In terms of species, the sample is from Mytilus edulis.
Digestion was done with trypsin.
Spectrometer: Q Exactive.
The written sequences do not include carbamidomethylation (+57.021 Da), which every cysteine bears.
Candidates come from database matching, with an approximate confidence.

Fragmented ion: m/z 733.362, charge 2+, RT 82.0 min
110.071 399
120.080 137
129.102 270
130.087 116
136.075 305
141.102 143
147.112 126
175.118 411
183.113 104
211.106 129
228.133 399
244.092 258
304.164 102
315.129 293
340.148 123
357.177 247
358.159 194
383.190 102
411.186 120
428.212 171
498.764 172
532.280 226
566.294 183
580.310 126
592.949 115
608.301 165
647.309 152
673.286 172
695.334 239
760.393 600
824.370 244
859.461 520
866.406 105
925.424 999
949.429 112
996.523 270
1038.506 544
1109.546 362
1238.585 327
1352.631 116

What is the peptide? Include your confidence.
* INEAITEEYLDR | 99%

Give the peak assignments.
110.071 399 n/a
120.080 137 n/a
129.102 270 n/a
130.087 116 n/a
136.075 305 Imm-Y
141.102 143 n/a
147.112 126 n/a
175.118 411 y1
183.113 104 n/a
211.106 129 b2-NH3
228.133 399 b2
244.092 258 internal NE
304.164 102 n/a
315.129 293 internal NEA
340.148 123 b3-NH3
357.177 247 b3
358.159 194 n/a
383.190 102 n/a
411.186 120 b4-NH3
428.212 171 b4
498.764 172 n/a
532.280 226 n/a
566.294 183 y4
580.310 126 n/a
592.949 115 n/a
608.301 165 n/a
647.309 152 n/a
673.286 172 n/a
695.334 239 y5
760.393 600 n/a
824.370 244 y6
859.461 520 n/a
866.406 105 n/a
925.424 999 y7
949.429 112 n/a
996.523 270 n/a
1038.506 544 y8
1109.546 362 y9
1238.585 327 y10
1352.631 116 y11

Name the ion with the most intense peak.
The peak at m/z 925.424 belongs to y7, i.e. the last 7 residues (TEEYLDR), charge 1+.

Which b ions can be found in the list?
b2, b3 and b4.

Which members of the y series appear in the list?
y1, y4, y5, y6, y7, y8, y9, y10 and y11.